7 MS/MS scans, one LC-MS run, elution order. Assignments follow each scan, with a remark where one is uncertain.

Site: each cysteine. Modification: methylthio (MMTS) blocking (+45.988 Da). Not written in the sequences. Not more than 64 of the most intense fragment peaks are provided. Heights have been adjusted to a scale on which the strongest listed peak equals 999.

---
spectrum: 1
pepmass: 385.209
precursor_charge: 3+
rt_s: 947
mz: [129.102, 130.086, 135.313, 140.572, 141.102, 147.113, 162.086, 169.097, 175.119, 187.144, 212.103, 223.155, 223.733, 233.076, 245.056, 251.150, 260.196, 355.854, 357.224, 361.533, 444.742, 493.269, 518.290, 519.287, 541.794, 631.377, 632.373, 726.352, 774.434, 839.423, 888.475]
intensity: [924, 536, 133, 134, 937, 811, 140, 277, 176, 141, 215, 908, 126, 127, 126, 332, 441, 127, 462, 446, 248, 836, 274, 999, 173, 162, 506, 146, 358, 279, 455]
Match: APPNKQEELK
How sure: 90%
Formula: C50H84N14O17
Calculated mass: 1152.6139 Da
Residues whose order the peaks leave open: K5-E8
Fragment matches:
ion	m/z
a(2)	141.102
y(1)-18	129.102
y(8)^2+	493.269
y(1)	147.113
y(1)-17	130.086
y(7)	888.475
y(9)^3+	361.533
y(2)	260.196
y(6)	774.434
b(2)	169.097
y(7)^2+	444.742
int PN	212.103
y(9)^2+	541.794

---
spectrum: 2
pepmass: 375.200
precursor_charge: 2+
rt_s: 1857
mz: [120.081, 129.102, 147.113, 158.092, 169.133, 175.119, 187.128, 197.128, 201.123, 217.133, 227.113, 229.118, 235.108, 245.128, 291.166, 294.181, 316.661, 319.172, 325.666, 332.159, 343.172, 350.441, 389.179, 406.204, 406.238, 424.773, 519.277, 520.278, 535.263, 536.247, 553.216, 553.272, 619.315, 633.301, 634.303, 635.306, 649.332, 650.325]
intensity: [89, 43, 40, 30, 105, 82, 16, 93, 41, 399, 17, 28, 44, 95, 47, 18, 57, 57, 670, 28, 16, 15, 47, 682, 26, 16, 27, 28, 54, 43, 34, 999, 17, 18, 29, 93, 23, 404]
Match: VPFSGSR
How sure: 95%
Formula: C33H52N10O10
Calculated mass: 748.3868 Da
Residues whose order the peaks leave open: G5-S6
Fragment matches:
ion	m/z
y(5)	553.272
y(4)	406.204
y(6)^2+	325.666
y(6)	650.325
int PF-28	217.133
a(2)	169.133
int PF	245.128
b(2)	197.128
imm F	120.081
y(1)	175.119
y(3)	319.172
y(6)-18^2+	316.661
y(5)-18	535.263
y(4)-17	389.179
int FS	235.108
y(5)-17	536.247
y(1)-17	158.092
int PFS	332.159
y(6)-17	633.301

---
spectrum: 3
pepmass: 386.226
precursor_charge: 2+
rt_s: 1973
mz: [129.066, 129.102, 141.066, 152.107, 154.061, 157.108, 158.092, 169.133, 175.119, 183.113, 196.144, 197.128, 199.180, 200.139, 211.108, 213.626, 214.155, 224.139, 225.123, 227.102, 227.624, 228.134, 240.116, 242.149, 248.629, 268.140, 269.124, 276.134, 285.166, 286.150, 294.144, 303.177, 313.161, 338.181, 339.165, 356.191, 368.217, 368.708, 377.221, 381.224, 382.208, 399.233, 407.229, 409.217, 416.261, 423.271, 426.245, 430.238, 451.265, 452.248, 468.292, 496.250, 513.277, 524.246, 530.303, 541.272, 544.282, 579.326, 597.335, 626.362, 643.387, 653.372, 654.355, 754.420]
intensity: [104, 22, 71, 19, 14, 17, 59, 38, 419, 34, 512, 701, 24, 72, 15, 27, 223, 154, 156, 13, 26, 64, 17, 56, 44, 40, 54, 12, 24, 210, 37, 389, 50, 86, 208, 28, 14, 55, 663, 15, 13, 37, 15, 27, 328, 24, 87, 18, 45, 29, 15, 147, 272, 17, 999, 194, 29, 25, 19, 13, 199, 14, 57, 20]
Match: QLAVGQR
How sure: 45%
Close rivals: none of these [55%]
Fragment matches:
ion	m/z
y(5)	530.303
parent-18^2+	377.221
y(1)	175.119
y(2)	303.177
y(5)-17	513.277
a(2)	214.155
y(2)-17	286.150
y(6)	643.387
b(2)-17	225.123
b(2)-18	224.139
int AVG	228.134
y(1)-17	158.092
b(2)	242.149
b(5)-18	451.265
b(5)-17	452.248
int AVGQ	356.191
b(6)-18	579.326
y(2)-18	285.166
b(6)	597.335
y(1)-18	157.108
y(6)-17	626.362

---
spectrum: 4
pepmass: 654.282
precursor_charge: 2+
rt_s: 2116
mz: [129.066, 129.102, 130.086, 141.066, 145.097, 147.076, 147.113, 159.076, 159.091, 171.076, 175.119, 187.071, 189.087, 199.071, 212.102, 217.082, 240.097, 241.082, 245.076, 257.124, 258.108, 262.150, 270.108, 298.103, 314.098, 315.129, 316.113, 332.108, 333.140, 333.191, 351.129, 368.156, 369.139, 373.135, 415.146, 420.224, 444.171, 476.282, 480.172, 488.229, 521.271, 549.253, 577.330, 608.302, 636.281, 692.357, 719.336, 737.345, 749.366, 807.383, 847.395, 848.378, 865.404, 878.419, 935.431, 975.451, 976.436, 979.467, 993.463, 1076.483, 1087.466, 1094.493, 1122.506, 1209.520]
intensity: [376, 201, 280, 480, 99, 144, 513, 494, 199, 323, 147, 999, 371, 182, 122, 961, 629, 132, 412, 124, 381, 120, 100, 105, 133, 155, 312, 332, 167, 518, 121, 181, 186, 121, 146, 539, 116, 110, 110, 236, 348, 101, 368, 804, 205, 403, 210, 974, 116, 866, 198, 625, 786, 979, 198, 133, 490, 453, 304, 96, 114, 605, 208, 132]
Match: DEQGELSSADEK
How sure: 95%
Formula: C51H82N14O26
Calculated mass: 1306.5525 Da
Residues whose order the peaks leave open: D1-E2, G4-E5, S8-E11
Fragment matches:
ion	m/z
a(2)	217.082
y(1)	147.113
b(2)	245.076
y(1)-17	130.086
y(6)	636.281
y(1)-18	129.102
y(9)	935.431
b(3)	373.135
y(7)	749.366
y(5)	549.253

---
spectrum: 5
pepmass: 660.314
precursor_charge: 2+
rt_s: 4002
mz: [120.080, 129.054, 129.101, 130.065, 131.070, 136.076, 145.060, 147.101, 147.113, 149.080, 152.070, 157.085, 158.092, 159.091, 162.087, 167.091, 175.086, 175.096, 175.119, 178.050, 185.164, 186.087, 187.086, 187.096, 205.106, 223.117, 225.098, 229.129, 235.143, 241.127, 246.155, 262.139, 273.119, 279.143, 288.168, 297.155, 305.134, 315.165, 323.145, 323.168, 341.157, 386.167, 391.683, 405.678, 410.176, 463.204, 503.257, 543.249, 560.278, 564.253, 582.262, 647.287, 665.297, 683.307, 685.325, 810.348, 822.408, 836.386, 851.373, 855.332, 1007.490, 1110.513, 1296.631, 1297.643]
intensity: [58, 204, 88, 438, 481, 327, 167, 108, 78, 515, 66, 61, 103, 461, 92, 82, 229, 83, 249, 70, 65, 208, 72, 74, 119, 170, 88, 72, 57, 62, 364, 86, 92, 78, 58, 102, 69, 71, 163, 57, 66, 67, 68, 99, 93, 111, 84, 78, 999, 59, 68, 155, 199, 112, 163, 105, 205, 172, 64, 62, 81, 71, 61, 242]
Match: no peptide assigned

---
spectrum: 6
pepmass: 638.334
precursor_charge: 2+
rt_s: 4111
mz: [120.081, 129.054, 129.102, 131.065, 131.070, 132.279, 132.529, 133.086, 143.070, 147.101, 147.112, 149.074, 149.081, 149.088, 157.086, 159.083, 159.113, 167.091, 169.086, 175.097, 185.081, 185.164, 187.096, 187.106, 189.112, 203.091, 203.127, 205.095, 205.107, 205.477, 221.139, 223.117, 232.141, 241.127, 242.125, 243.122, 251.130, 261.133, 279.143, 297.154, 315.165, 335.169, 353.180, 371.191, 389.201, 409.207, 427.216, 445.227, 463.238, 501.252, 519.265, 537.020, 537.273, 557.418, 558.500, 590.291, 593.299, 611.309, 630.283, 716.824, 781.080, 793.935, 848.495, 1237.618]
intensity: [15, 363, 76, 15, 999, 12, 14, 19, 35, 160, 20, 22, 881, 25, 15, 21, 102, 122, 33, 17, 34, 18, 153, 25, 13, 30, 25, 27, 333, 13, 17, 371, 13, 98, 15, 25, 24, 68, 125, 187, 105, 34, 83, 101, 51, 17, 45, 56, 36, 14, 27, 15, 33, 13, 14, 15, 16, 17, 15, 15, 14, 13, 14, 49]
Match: no confident match

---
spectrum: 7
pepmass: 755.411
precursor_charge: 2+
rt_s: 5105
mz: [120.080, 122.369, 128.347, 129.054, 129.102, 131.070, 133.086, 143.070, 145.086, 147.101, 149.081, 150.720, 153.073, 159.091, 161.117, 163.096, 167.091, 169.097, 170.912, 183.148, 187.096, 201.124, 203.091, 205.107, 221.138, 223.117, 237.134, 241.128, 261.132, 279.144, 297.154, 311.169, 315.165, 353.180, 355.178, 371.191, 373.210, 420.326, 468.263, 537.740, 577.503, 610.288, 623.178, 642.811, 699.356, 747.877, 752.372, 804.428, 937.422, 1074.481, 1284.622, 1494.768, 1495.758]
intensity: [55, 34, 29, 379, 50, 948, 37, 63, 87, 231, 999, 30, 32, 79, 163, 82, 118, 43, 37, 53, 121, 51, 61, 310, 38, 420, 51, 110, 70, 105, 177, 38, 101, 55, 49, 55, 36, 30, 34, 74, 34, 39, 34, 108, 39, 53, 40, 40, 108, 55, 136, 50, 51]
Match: none found

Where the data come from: The specimen is from Marchantia polymorpha. The enzyme used for digestion was trypsin. Acquired on Orbitrap Exploris 480 with HCD.